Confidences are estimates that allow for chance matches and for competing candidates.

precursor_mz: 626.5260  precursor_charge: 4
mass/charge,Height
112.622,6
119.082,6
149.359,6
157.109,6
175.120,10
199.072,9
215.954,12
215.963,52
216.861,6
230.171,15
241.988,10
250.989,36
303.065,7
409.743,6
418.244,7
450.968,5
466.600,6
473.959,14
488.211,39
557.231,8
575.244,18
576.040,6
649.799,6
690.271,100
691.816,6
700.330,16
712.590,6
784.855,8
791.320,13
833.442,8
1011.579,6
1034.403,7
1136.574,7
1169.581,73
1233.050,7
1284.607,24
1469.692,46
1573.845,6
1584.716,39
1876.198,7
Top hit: RDTDSDTQDANDSSC(+57.02)K(+229.16)SSER (confident)
Mods: carbamidomethylation on C15 and a TMT 6/10/11-plex tag on K16 | Theoretical neutral mass: 2502.0728 Da | Share of listed intensity explained: 60% | Cleavages seen: 10 of 19 | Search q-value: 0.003 | Protein: Disks large-associated protein 4 (DLGAP4, Q9Y2H0) | Location: 712-731 | Species: Homo sapiens
Annotation: 157.109 is y1-H2O | 175.120 is y1 | 230.171 is intact tag | 418.244 is y5++ | 488.211 is b4 | 557.231 is b5-H2O | 575.244 is b5 | 690.271 is b6 | 791.320 is b7 | 1034.403 is b9 | 1169.581 is y8 | 1284.607 is y9 | 1469.692 is y11 | 1584.716 is y12

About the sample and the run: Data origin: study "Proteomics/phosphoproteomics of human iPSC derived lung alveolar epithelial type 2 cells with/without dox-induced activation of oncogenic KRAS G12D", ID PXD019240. Source organism: Homo sapiens. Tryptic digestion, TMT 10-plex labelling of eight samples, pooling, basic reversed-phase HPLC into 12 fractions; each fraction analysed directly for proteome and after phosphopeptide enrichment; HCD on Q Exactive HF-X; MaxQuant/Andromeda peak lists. Sample conditions: strain: iPSC line with NKX2-1 GFP and SFTPC tdTomato reporters; material: iPSC-derived alveolar epithelial type 2 cells; genotype: doxycycline-inducible KRAS G12D in AAVS1; extract: whole proteome; tmt mix: doxycycline vs vehicle. Digest: trypsin. These spectra were measured on Q Exactive HF-X. Fragments with a clear isotope pattern were recalculated as singly charged ions.